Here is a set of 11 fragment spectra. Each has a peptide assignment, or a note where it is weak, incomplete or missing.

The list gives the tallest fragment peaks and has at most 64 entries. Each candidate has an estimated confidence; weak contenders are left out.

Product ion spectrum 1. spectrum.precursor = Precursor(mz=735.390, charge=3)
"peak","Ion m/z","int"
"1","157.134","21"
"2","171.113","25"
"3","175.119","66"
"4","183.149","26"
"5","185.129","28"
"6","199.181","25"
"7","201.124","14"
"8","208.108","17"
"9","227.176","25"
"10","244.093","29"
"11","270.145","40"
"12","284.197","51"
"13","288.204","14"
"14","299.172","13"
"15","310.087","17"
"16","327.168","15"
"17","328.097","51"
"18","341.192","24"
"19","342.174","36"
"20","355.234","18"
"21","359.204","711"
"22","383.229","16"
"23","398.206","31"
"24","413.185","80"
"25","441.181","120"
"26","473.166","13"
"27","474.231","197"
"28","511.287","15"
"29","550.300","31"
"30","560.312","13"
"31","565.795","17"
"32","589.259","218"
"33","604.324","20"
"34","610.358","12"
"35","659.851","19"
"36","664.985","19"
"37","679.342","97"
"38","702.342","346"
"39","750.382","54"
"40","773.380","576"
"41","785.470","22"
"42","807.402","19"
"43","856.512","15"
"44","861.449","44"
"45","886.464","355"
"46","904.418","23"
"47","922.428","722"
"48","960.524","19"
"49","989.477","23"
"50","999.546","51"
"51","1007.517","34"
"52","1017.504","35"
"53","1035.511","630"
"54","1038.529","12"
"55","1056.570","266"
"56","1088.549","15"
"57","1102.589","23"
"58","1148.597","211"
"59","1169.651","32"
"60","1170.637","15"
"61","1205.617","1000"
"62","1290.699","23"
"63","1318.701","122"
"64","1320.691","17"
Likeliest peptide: QPGATLEAGD[Dehydrated]ILGILALDDPSR [about even, 50%]; QPGATLE[Dehydrated]AGDILGILALDDPSR [less likely, 20%]; QPGAT[Dehydrated]LEAGDILGILALDDPSR [less likely, 15%]; other [less likely, 15%]
Labelled peaks under the best match: 1205.617 (b13), 922.428 (b10), 359.204 (y3), 1035.511 (b11), 773.380 (y7), 886.464 (y8), 702.342 (y6), 1056.570 (y10), 589.259 (y5), 1148.597 (b12), 474.231 (y4), 1318.701 (b14), 679.342 (b7-H2O), 175.119 (y1), 750.382 (b8-H2O), 284.197 (int ILG), 999.546 (y9), 342.174 (y3-NH3), 1017.504 (b11-H2O), 1007.517 (a11), 1169.651 (y11), 550.300 (b6-H2O), 185.129 (int LA), 171.113 (int LG), 199.181 (int IL-CO), 227.176 (int IL), 341.192 (y3-H2O), 1102.589 (prec 2+), 904.418 (b10-H2O), 1290.699 (a14), 157.134 (int LA-CO), 807.402 (b9-H2O), 355.234 (int GILA), 208.108 (b2-H2O), 327.168 (int PGAT)

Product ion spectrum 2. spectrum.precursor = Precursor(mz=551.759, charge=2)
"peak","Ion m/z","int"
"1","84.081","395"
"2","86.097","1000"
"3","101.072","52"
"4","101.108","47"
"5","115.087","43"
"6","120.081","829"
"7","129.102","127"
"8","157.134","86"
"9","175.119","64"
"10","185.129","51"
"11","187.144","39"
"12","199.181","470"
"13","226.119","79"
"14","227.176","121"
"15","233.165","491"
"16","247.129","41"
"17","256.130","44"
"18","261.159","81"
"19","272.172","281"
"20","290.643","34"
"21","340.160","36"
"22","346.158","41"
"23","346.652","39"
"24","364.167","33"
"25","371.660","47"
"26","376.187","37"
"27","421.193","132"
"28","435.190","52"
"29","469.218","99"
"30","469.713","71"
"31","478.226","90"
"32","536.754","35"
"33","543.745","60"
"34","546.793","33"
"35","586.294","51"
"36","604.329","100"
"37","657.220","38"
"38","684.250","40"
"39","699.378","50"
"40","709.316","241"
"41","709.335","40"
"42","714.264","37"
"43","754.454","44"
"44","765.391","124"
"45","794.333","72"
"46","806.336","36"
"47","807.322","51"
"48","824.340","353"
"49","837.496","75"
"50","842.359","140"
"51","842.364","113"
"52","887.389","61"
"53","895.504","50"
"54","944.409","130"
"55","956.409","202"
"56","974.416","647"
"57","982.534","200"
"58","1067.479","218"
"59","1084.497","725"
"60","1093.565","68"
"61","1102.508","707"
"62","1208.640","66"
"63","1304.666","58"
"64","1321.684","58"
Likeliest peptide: FLDENLVSK + a calcium ion in place of two protons (+37.947 Da) (site open) [highly likely, 90%]
Labelled peaks: 86.097 (immonium L/I), 120.081 (immonium F), 1102.508 (prec), 233.165 (a2), 84.081 (immonium K-NH3), 824.340 (y7-H2O), 709.316 (y6-H2O), 956.409 (b8), 842.359 (y7), 129.102 (y1-H2O), 469.218 (y8-H2O 2+), 478.226 (y8 2+), 261.159 (b2), 469.713 (y8-NH3 2+), 101.108 (immonium K), 657.220 (b5), 376.187 (b3), 364.167 (y6 2+)

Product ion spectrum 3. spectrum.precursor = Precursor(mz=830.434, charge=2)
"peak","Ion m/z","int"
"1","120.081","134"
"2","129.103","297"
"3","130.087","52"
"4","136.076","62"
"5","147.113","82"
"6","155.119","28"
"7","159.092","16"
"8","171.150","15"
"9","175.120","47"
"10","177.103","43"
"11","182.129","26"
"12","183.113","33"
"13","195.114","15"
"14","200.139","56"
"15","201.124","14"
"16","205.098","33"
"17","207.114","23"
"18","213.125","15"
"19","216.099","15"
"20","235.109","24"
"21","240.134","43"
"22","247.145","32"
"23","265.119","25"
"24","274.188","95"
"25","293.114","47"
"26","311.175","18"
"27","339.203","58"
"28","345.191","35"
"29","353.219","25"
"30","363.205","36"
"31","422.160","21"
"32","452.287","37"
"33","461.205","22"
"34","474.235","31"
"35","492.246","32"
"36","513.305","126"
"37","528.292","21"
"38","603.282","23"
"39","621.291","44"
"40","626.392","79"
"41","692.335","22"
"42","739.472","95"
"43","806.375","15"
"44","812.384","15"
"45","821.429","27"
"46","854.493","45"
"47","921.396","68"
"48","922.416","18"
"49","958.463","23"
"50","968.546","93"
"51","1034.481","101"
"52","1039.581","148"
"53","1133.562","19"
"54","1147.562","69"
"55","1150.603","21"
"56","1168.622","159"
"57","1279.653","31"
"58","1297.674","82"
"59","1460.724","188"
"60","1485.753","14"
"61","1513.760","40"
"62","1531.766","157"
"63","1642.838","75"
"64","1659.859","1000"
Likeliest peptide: KAYEEANDLLGD[Dehydrated]IVK [highly likely, 85%]; other [less likely, 15%]
Labelled peaks: 1659.859 (prec), 129.103 (y1-H2O), 1460.724 (y13), 1168.622 (y11), 1531.766 (y14), 1039.581 (y10), 513.305 (y5), 1034.481 (b9), 739.472 (y7), 968.546 (y9), 1297.674 (y12), 147.113 (y1), 626.392 (y6), 1147.562 (b10), 921.396 (b8), 136.076 (immonium Y), 200.139 (b2), 130.087 (y1-NH3), 293.114 (int YE), 854.493 (y8), 621.291 (b5), 1513.760 (b14), 363.205 (b3), 345.191 (b3-H2O), 183.113 (b2-NH3), 492.246 (b4), 474.235 (b4-H2O), 1279.653 (y12-H2O), 821.429 (prec-H2O 2+), 182.129 (b2-H2O), 265.119 (int YE-CO), 235.109 (int AY), 603.282 (b5-H2O), 207.114 (int AY-CO), 692.335 (b6), 461.205 (b8 2+), 1150.603 (y11-H2O), 422.160 (int YEE), 806.375 (b7), 1485.753 (a14)

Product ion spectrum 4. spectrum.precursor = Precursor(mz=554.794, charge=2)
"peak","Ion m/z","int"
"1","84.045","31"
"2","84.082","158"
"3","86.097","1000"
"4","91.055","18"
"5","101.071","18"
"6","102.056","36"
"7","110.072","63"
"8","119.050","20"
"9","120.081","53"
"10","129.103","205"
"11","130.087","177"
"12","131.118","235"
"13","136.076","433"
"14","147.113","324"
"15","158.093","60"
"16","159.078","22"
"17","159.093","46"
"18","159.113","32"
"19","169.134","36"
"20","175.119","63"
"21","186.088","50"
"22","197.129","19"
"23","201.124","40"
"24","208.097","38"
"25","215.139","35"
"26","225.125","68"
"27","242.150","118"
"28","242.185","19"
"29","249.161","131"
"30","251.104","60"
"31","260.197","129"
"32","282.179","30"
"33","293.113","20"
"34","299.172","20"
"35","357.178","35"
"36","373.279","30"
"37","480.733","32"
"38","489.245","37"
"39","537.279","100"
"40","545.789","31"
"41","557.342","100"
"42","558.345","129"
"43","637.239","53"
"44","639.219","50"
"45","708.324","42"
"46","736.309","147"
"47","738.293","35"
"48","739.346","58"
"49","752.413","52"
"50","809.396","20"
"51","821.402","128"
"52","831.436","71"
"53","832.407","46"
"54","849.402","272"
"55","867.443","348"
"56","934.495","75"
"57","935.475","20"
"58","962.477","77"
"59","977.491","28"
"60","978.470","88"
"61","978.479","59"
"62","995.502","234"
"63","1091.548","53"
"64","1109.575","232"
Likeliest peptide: LQDEEVILK, carrying a sodium ion in place of a proton (+21.982 Da) at an undetermined site [highly likely, 90%]
Labelled peaks: 86.097 (immonium L/I), 867.443 (y7), 147.113 (y1), 849.402 (b7), 995.502 (y8), 129.103 (y1-H2O), 130.087 (y1-NH3), 84.082 (immonium K-NH3), 736.309 (b6), 260.197 (y2), 821.402 (a7), 242.150 (b2), 962.477 (b8), 225.125 (b2-NH3), 978.479 (y8-NH3), 637.239 (b5), 752.413 (y6), 489.245 (y8-H2O 2+), 102.056 (immonium E), 357.178 (b3), 84.045 (immonium E-H2O), 545.789 (prec-H2O 2+), 373.279 (y3), 977.491 (y8-H2O), 242.185 (y2-H2O), 101.071 (immonium Q)

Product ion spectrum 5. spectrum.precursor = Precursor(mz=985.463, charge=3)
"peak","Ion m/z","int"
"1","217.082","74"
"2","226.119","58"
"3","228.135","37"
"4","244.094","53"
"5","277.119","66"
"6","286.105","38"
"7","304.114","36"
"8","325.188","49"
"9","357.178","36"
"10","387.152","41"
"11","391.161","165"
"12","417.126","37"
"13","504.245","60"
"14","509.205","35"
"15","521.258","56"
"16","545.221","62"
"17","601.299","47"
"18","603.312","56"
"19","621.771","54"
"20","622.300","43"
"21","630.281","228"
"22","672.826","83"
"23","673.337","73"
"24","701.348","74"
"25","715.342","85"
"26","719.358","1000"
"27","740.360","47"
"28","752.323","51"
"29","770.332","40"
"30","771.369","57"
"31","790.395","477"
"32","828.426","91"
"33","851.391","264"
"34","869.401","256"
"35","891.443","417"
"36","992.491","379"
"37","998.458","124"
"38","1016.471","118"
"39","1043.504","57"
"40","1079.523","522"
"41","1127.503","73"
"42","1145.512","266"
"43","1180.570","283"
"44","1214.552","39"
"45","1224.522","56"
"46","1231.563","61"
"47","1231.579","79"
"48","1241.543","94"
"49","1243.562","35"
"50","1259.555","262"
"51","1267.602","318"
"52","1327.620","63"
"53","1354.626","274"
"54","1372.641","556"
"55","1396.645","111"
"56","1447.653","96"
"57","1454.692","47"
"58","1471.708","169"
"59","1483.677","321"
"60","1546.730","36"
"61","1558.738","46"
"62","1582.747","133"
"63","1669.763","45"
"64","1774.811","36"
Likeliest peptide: EGDDKPQVFENIVSESTSTTAPTSS[Formyl]ATK [less likely, 35%]; EGDDKPQVFENIVSESTSTTAPTS[Formyl]SATK [less likely, 35%]; EGDDKPQVFENIVSESTSTTAPTSSAT[Formyl]K [less likely, 20%]
Labelled peaks under the best match: 719.358 (y7), 1372.641 (b12), 1079.523 (y11), 790.395 (y8), 891.443 (y9), 992.491 (y10), 1483.677 (y15), 1267.602 (y13), 1180.570 (y12), 1354.626 (b12-H2O), 1145.512 (b10), 851.391 (b8-H2O), 1259.555 (b11), 869.401 (b8), 630.281 (b11 2+), 1471.708 (b13), 391.161 (int FEN), 1582.747 (y16), 998.458 (b9-H2O), 1016.471 (b9), 1396.645 (y14), 1241.543 (b11-H2O), 715.342 (int PQVFEN), 217.082 (int SE), 701.348 (y7-H2O), 1127.503 (b10-H2O), 277.119 (int FE), 545.221 (b5), 1231.563 (a11), 504.245 (int QVFE), 226.119 (int PQ), 1043.504 (y20 2+), 521.258 (y5), 621.771 (b11-NH3 2+), 244.094 (int EN), 752.323 (b7-H2O), 325.188 (int PQV), 1454.692 (b13-NH3), 601.299 (int PQVFE), 1558.738 (b14), 1669.763 (b15-H2O), 622.300 (y6), 770.332 (b7), 286.105 (int SES-H2O), 417.126 (b4), 228.135 (int QV), 357.178 (int ENI), 1774.811 (b16), 304.114 (int SES)

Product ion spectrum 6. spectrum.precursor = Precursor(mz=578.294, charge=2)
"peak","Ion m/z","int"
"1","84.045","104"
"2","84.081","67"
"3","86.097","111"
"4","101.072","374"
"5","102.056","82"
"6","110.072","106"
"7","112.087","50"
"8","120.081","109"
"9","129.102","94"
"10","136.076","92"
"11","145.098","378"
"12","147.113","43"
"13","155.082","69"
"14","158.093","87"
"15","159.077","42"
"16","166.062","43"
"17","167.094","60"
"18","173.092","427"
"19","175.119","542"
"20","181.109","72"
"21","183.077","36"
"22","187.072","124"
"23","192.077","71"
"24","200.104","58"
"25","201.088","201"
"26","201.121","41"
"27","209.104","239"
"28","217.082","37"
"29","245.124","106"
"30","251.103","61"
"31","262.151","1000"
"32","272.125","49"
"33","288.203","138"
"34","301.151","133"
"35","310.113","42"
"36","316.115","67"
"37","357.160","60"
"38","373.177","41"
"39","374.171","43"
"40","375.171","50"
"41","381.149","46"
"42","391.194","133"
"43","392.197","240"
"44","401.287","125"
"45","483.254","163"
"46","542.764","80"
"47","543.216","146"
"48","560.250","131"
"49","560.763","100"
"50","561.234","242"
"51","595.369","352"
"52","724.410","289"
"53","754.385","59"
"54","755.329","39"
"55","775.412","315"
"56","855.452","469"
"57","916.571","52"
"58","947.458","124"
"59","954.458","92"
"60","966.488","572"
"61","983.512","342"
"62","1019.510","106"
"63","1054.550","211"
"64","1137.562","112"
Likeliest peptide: TAQMEH[Carbamidomethyl]ILR [highly likely, 90%]
Labelled peaks: 966.488 (y7-NH3), 175.119 (y1), 855.452 (y6), 173.092 (b2), 145.098 (a2), 101.072 (immonium Q), 595.369 (y4), 983.512 (y7), 724.410 (y5), 561.234 (b5), 1054.550 (y8), 483.254 (y7-H2O 2+), 288.203 (y2), 301.151 (b3), 401.287 (y3), 86.097 (immonium L/I), 110.072 (immonium H), 84.045 (immonium E-H2O), 158.093 (y1-NH3), 102.056 (immonium E), 155.082 (b2-H2O), 200.104 (int AQ), 112.087 (immonium R-NH3)

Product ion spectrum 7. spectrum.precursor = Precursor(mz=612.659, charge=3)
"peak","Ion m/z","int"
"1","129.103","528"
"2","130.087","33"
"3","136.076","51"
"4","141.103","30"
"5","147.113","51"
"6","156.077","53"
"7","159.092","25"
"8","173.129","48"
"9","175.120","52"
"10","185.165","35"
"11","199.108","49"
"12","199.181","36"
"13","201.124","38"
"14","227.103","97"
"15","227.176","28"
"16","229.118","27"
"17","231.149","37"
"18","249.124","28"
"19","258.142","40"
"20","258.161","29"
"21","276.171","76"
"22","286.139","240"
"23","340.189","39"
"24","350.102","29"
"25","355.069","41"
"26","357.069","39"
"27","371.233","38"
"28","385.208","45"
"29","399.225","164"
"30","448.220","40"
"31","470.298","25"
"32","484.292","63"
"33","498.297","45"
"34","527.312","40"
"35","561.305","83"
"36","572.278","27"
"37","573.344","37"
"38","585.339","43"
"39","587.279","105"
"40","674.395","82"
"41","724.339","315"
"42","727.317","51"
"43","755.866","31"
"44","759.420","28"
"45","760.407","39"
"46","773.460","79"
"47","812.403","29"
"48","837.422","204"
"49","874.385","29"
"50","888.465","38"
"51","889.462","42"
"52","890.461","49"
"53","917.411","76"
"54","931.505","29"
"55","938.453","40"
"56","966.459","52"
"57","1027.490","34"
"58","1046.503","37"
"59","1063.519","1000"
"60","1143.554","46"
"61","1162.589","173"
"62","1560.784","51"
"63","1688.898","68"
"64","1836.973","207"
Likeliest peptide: FKGDIIVPELHD[Dehydrated]ASGQK [more likely than not, 75%]; FKGDIIVPELHDAS[Dehydrated]GQK [less likely, 10%]; other [less likely, 15%]
Labelled peaks under the best match: 1063.519 (y10), 129.103 (y1-H2O), 724.339 (y7), 286.139 (int GDI), 837.422 (y8), 1162.589 (y11), 399.225 (int GDII), 587.279 (y6), 227.103 (int PE), 561.305 (b5), 674.395 (b6), 773.460 (b7), 276.171 (b2), 1688.898 (y16), 966.459 (y9), 147.113 (y1), 199.108 (int PE-CO), 258.142 (y2-NH3), 448.220 (b4), 340.189 (int PEL), 201.124 (int DI-CO), 199.181 (int II-CO), 130.087 (y1-NH3), 258.161 (b2-H2O), 227.176 (int II), 229.118 (int DI)

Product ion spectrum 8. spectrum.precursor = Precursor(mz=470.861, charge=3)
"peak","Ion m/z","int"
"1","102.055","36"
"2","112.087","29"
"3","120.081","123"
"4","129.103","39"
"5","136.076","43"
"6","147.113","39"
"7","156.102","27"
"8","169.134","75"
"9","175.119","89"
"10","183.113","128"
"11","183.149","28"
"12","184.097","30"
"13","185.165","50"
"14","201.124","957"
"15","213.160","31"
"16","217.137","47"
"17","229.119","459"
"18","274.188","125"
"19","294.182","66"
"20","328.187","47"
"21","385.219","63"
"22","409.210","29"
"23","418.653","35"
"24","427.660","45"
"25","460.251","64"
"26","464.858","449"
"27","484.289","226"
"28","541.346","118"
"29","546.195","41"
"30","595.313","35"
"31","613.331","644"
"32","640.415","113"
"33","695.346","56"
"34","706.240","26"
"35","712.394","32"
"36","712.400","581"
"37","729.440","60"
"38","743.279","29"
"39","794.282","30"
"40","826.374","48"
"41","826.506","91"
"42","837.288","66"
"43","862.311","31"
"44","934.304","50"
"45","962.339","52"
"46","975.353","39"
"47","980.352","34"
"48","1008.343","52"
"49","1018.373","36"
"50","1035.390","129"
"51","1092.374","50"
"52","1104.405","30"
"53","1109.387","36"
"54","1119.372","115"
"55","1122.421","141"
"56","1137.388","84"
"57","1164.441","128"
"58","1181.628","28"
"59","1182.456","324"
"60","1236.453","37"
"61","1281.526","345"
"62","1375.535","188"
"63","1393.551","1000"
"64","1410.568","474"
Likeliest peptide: EVFYEMNGEVR + a calcium ion in place of two protons (+37.947 Da) (site open) [highly likely, 90%]
Labelled peaks: 201.124 (a2), 1410.568 (prec), 229.119 (b2), 464.858 (prec-H2O 3+), 1281.526 (y10), 1182.456 (y9), 1035.390 (y8), 1164.441 (y9-H2O), 274.188 (y2), 120.081 (immonium F), 1119.372 (b9-H2O), 175.119 (y1), 1137.388 (b9), 837.288 (b6), 460.251 (y4), 385.219 (y3-H2O), 1008.343 (b8), 934.304 (b7-NH3), 427.660 (y7-H2O 2+), 136.076 (immonium Y), 1236.453 (b10), 102.055 (a1), 1109.387 (a9), 980.352 (a8), 112.087 (immonium R-NH3), 706.240 (b5)

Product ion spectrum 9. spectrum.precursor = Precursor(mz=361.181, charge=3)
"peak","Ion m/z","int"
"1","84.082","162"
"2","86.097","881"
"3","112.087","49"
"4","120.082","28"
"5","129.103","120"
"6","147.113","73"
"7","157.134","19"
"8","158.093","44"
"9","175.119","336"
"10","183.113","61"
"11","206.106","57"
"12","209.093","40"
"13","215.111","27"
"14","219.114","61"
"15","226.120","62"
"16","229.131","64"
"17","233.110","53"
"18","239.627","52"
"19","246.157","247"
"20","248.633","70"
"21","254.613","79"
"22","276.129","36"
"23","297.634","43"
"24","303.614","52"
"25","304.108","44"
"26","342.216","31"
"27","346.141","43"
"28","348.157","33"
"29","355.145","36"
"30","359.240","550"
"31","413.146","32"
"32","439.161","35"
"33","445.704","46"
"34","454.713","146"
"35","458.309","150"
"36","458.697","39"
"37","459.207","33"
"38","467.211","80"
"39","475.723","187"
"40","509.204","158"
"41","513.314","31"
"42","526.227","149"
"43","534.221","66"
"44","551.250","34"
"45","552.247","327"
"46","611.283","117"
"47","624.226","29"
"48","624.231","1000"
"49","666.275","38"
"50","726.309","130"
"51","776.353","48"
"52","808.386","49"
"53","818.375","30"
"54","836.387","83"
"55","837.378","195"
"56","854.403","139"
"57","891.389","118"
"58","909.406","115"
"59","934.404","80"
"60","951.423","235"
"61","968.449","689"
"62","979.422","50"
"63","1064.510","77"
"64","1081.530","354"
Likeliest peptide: LNKDDVLAR and a calcium ion in place of two protons (+37.947 Da), position not fixed by the fragments [highly likely, 90%]
Labelled peaks: 624.231 (b5), 86.097 (immonium L/I), 968.449 (y8), 359.240 (y3), 1081.530 (prec), 175.119 (y1), 246.157 (y2), 951.423 (y8-NH3), 837.378 (y7-NH3), 475.723 (y8-H2O 2+), 84.082 (immonium K-NH3), 458.309 (y4), 854.403 (y7), 726.309 (y6), 611.283 (y5), 836.387 (b7), 229.131 (y2-NH3), 303.614 (b5-H2O 2+), 112.087 (immonium R-NH3), 808.386 (a7), 445.704 (b8-NH3 2+), 158.093 (y1-NH3), 304.108 (b5-NH3 2+), 297.634 (y5-NH3 2+), 355.145 (y6-NH3 2+), 342.216 (y3-NH3), 818.375 (b7-H2O)

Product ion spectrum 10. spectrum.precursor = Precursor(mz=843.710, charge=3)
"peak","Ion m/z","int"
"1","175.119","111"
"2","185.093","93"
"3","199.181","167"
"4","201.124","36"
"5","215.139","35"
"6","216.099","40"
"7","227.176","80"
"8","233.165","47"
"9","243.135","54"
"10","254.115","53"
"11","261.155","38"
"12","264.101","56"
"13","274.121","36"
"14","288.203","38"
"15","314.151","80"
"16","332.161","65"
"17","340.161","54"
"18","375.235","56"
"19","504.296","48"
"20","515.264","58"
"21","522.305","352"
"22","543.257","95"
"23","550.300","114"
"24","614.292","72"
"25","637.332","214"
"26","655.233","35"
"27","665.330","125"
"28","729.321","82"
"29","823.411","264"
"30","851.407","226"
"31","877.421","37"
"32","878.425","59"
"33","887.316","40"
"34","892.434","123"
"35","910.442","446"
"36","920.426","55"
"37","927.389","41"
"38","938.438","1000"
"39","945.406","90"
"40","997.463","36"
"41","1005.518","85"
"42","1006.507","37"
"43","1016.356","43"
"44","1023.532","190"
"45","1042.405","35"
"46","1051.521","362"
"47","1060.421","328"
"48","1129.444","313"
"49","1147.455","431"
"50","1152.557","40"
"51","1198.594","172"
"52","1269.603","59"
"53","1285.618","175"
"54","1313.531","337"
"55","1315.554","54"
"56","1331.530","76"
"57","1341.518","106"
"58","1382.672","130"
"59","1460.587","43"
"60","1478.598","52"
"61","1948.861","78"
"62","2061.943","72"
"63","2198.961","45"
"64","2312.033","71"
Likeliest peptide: IEYHADDTDSPSFLS[Formyl]WDFSLR [highly likely, 85%]; other [less likely, 15%]
Labelled peaks: 938.438 (y7), 1147.455 (b10), 1051.521 (y8), 522.305 (y4), 1313.531 (b12-H2O), 1060.421 (b9), 1129.444 (b10-H2O), 823.411 (y6), 637.332 (y5), 1285.618 (y10), 1198.594 (y9), 1382.672 (y11), 175.119 (y1), 543.257 (b4), 185.093 (int SP), 945.406 (b8), 729.321 (b6), 314.151 (int PSF-H2O), 1331.530 (b12), 614.292 (b5), 332.161 (int PSF), 515.264 (a4), 375.235 (y3), 920.426 (y7-H2O), 243.135 (b2), 1478.598 (b13), 504.296 (y4-H2O), 1460.587 (b13-H2O), 927.389 (b8-H2O), 288.203 (y2), 201.124 (int SL), 1042.405 (b9-H2O), 215.139 (a2)

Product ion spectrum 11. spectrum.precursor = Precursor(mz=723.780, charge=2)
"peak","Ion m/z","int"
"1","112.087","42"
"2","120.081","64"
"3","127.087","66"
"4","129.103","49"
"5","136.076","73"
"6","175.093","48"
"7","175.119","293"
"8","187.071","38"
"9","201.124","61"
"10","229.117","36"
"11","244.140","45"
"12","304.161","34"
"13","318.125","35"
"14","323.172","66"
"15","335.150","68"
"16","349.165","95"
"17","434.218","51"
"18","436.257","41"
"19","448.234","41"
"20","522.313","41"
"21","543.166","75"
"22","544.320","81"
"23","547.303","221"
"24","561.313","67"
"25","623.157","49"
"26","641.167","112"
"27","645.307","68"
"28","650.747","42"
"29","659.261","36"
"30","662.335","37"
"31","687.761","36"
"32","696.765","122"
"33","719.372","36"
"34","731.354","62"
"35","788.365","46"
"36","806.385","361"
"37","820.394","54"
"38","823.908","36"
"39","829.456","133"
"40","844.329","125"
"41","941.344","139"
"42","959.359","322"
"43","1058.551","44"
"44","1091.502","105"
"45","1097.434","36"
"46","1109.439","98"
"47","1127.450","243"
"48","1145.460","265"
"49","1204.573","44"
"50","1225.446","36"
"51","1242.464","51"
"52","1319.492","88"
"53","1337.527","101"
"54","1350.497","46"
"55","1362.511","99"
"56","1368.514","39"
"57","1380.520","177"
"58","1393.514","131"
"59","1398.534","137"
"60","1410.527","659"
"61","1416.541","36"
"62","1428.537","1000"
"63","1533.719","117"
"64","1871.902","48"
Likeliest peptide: EGDSVDGSDLVC[Carbamidomethyl]R with a calcium ion in place of two protons (+37.947 Da) (unlocalised) [highly likely, 90%]
Labelled peaks: 806.385 (y7), 959.359 (y8), 175.119 (y1), 1145.460 (y10), 1127.450 (y10-H2O), 547.303 (y4), 941.344 (y8-H2O), 335.150 (y2), 645.307 (y5-NH3), 731.354 (y6-H2O), 434.218 (y3), 623.157 (b6-H2O), 650.747 (y12-NH3 2+), 112.087 (immonium R-NH3), 187.071 (b2), 662.335 (y5), 659.261 (y12 2+), 318.125 (y2-NH3)

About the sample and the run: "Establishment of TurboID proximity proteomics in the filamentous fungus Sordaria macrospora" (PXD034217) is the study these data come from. Organism: Sordaria macrospora. Digest: trypsin. The mass spectrometer was Q Exactive HF. Where isotope peaks gave a fragment's charge, it was converted to its singly charged m/z.